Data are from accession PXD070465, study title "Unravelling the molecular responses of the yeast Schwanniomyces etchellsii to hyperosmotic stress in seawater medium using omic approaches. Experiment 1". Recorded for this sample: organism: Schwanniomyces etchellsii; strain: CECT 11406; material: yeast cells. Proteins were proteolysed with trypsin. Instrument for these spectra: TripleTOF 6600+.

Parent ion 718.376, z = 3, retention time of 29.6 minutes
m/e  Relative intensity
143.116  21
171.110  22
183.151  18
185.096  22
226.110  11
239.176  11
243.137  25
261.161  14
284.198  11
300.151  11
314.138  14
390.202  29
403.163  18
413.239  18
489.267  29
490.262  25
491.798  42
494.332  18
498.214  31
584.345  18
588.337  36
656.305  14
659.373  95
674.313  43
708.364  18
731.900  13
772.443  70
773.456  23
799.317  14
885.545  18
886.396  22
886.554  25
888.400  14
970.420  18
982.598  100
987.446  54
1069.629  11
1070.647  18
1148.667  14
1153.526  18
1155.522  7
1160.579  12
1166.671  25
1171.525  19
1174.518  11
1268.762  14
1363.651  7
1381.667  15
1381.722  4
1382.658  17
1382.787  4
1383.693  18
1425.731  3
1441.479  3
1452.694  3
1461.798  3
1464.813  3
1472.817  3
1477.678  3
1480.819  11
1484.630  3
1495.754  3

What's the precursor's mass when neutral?
The expression (m/z − 1.00728) × 3 evaluates to 2152.106 Da.

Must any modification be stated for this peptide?
Yes, specifically carbamidomethylation on C5.

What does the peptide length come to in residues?
Residue count: 20.

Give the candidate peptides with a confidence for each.
AVLEC(cam)TPDTPSPLIAVVENK
Match confidence: 99%

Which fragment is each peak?
a2 143.116
b2 171.110
y2 261.161
b3 284.198
internal-TPD 314.138
y3 390.202
internal-LEC(cam) 403.163
b4 413.239
y4 489.267
y9++ 491.798
internal-PLIAV 494.332
y5 588.337
b6-H2O 656.305
y6 659.373
b6 674.313
y14-NH3++ 731.900
y7 772.443
y8 885.545
b8 886.396
y9 982.598
b9 987.446
y10 1069.629
y11-H2O 1148.667
b11-H2O 1153.526
y11 1166.671
b11 1171.525
b13-H2O 1363.651
b13 1381.667
y14-H2O 1461.798

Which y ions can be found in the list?
y2, y3, y4, y5, y6, y7, y8, y9, y10 and y11.

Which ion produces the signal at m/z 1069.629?
The ion observed at m/z 1069.629 is y10. It represents the last 10 residues (SPLIAVVENK), charge 1+.